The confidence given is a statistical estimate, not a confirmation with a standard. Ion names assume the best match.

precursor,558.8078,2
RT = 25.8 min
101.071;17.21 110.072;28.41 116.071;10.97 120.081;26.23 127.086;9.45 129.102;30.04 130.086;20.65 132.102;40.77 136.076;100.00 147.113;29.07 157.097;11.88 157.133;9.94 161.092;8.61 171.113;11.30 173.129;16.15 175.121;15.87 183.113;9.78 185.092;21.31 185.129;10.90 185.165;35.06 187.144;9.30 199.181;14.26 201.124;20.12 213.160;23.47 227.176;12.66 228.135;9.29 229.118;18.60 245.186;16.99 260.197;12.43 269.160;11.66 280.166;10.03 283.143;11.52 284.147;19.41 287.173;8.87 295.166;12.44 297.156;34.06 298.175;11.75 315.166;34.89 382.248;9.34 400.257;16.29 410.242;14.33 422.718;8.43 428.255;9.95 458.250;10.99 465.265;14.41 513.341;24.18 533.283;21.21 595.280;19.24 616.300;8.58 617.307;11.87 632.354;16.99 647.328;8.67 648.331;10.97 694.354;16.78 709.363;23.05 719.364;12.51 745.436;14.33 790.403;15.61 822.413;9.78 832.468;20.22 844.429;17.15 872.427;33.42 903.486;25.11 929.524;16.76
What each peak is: 110.072 [imm. H], 129.102 [a2], 132.102 [y1], 136.076 [imm. Y], 157.097 [b2], 227.176 [y2-H2O], 245.186 [y2], 709.363 [b8], 844.429 [a9], 872.427 [b9]
Top candidate: GVVHTTGGYLL
Probability correct: 0.75
Close rivals: n/a

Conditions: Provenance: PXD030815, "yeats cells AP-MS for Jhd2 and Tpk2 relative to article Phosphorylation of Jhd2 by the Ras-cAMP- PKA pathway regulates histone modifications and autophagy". The specimen is from Saccharomyces cerevisiae. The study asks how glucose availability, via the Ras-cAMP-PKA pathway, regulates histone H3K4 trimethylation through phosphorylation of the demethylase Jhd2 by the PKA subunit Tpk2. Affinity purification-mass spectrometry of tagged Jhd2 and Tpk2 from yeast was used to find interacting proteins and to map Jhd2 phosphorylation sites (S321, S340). Sample details: material: affinity-purified protein complexes from cell lysate; medium: YPD rich medium; time: grown to OD600 1.0; extract: anti-FLAG or IgG bead affinity purification, on-bead trypsin digest. The peptides result from digestion with trypsin. Instrument and fragmentation method: Q Exactive HF, HCD.